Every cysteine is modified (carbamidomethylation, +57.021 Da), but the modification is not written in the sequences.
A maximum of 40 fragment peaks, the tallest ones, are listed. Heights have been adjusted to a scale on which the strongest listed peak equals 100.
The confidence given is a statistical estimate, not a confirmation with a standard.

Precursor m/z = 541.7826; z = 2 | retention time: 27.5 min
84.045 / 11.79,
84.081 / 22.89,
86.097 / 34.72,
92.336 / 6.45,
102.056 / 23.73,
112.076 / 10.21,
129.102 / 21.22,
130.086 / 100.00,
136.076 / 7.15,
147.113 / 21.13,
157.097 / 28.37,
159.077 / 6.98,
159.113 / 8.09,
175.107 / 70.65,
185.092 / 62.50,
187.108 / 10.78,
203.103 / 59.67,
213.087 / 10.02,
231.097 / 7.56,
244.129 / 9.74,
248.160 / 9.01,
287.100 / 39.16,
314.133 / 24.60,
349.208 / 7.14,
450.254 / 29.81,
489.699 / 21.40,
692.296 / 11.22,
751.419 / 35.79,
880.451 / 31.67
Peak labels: 147.11 is y1 | 248.16 is y2 | 349.21 is y3 | 450.25 is y4 | 751.42 is y7 | 203.10 is b2 | 129.10 is y1-H2O | 130.09 is y1-NH3 | 185.09 is b2-H2O | 314.13 is b3-H2O | 175.11 is a2 | 213.09 is internal-TE-H2O | 231.10 is internal-TE | 84.05 is imm(E-H2O) | 84.08 is imm(K-NH3) | 102.06 is imm(E)
Best match: TTETTVTTTK - 0.99
Modifications: none
Molecular formula: C44H79N11O20
Precursor error: +0.3 ppm
Intensity explained: 70%
Bonds covered: 6 of 9
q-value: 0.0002
Order not fixed by the main ion series: T4-V6

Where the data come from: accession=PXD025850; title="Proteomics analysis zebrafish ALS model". The sample comes from Danio rerio. Sample conditions: material: whole larvae; time: 6 days post fertilization. The digesting enzyme was trypsin. Mass spectrometer: Q Exactive.